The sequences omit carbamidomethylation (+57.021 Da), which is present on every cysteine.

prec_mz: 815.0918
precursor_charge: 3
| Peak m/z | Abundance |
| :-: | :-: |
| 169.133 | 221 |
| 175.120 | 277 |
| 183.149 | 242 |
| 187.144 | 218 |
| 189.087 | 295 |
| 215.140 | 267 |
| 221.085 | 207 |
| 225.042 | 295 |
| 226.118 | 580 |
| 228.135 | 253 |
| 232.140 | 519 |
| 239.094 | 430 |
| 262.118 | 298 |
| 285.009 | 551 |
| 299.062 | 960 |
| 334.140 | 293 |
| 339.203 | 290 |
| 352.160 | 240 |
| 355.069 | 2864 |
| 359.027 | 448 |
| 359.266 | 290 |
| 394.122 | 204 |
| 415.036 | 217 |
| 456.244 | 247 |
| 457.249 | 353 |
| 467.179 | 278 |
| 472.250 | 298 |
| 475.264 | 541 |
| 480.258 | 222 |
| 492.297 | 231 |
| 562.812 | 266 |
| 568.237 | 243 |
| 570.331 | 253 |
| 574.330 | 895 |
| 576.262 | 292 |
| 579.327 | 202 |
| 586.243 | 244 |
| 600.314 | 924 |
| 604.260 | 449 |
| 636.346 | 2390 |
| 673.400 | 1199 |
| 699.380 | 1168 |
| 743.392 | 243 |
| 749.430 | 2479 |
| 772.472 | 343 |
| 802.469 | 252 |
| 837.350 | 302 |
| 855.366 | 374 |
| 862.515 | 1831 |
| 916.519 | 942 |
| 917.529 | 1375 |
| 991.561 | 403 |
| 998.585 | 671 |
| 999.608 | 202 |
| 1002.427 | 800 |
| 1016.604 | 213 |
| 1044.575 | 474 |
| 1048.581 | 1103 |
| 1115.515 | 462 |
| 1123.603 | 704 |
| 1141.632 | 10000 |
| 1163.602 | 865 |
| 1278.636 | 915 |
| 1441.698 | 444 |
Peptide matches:
  SSGSN[Deamidated]GIPIGAFNVPQGSVVVTAAGR (0.80)
  something unlisted (0.20)
Peaks accounted for:
1141.632: y12
673.400: y7
916.519: y10
600.314: internal PIGAFN
574.330: y6
1123.603: y12-H2O
475.264: y5
232.140: y2
1044.575: y11
604.260: b7
457.249: y5-H2O
772.472: y8
576.262: a7
339.203: internal PIGA
175.120: y1
562.812: y12-NH3++
586.243: b7-H2O

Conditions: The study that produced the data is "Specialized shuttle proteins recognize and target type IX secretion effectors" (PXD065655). In terms of species, the sample is from Flavobacterium johnsoniae. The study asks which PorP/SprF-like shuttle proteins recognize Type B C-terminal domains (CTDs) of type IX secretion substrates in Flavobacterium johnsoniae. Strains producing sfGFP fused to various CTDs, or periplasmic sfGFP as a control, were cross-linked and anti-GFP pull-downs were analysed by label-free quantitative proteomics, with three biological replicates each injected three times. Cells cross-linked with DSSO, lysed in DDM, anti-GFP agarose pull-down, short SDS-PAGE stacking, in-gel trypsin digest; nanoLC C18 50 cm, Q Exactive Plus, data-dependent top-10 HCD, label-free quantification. Sample conditions: strain: CJ1827 (streptomycin-resistant derivative of ATCC 17061); material: cell lysate; medium: Casitone Yeast Extract (CYE); extract: anti-GFP co-immunoprecipitation after DSSO cross-linking. Enzyme used for proteolysis: trypsin. Instrument used: Q Exactive Plus. Fragments with a clear isotope pattern were recalculated as singly charged ions.